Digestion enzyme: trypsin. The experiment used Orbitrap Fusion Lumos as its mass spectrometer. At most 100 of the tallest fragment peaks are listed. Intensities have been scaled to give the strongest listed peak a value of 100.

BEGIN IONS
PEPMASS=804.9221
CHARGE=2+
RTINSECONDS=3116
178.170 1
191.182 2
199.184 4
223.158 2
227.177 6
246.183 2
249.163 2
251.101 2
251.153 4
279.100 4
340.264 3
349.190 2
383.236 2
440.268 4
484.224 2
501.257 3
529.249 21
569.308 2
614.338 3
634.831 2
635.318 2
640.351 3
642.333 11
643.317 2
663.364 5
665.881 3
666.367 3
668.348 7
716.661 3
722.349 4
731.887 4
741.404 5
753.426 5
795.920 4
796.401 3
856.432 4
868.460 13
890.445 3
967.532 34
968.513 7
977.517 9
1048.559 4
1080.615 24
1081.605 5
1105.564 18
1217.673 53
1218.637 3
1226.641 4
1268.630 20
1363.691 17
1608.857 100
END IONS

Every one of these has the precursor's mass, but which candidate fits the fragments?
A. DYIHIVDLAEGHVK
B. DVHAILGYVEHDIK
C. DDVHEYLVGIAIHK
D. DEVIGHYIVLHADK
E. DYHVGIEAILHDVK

A; DYIHIVDLAEGHVK.

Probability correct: 99%
Annotation:
  223.158 internal IH-CO
  246.183 y_2
  251.101 a_2
  251.153 internal IH
  279.100 b_2
  383.236 y_3
  440.268 y_4
  529.249 b_4
  569.308 y_5
  614.338 a_5
  640.351 y_6
  642.333 b_5
  665.881 y_12 2+
  731.887 b_13 2+
  741.404 b_6
  753.426 y_7
  795.920 precursor-H2O 2+
  796.401 precursor-NH3 2+
  856.432 b_7
  868.460 y_8
  967.532 y_9
  1080.615 y_10
  1217.673 y_11
  1226.641 b_11
  1363.691 b_12
  1608.857 precursor